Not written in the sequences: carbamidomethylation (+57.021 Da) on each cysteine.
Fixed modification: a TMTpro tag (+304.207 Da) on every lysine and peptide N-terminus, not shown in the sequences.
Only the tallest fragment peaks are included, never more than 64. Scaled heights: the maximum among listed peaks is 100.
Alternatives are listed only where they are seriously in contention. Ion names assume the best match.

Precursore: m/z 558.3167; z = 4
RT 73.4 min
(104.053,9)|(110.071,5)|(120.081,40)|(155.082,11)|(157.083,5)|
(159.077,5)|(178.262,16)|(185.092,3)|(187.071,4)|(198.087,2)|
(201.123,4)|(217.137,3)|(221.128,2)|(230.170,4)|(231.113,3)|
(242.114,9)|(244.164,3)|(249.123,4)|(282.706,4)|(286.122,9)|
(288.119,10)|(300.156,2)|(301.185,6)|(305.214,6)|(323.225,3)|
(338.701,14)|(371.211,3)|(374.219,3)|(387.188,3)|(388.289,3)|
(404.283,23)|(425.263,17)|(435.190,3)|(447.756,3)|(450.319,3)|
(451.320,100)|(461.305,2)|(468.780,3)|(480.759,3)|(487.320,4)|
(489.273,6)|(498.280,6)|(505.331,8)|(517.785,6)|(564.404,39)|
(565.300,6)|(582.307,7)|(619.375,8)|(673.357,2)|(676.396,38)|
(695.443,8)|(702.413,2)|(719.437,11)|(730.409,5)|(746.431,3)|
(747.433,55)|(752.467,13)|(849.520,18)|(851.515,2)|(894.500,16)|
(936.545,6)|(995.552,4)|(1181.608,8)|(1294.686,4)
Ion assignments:
- y1, 451.320
- y2, 564.404
- y2^2+, 282.706
- y3, 695.443
- y4, 752.467
- y5, 849.520
- y5^2+, 425.263
- y6, 936.545
- y6^2+, 468.780
- b1, 404.283
- b2, 505.331
- b3, 619.375
- b4, 676.396
- b5, 747.433
- b6, 894.500
- b7, 995.552
- b9, 1181.608
- b10, 1294.686
- b2-H2O, 487.320
- b5-NH3, 730.409
- a5, 719.437
- int PG, 155.082
- int TG, 159.077
- int SP, 185.092
- int GE, 187.071
- int IS, 201.123
- int FT-CO, 221.128
- int FT-H2O, 231.113
- int SPG, 242.114
- int FT, 249.123
- int PGM, 286.122
- int TGE, 288.119
- int GEI, 300.156
- int GEIS, 387.188
- int FTGE, 435.190
- imm(M), 104.053
- imm(F), 120.081
- whole tag, 305.214
Peptide: VTNGAFTGEISPGMIK
How sure: 99%
Mass error: +2.4 ppm | Share of listed intensity explained: 81% | Cleavages seen: 14 of 15 | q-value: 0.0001 | Stretches of unproven order: G8-E9

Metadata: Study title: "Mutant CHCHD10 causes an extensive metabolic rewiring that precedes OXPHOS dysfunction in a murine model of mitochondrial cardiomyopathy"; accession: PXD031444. Sample organism: Mus musculus. Conditions of this sample: material: heart. Digestion of the proteins employed trypsin. Measured on Orbitrap Fusion Lumos (HCD).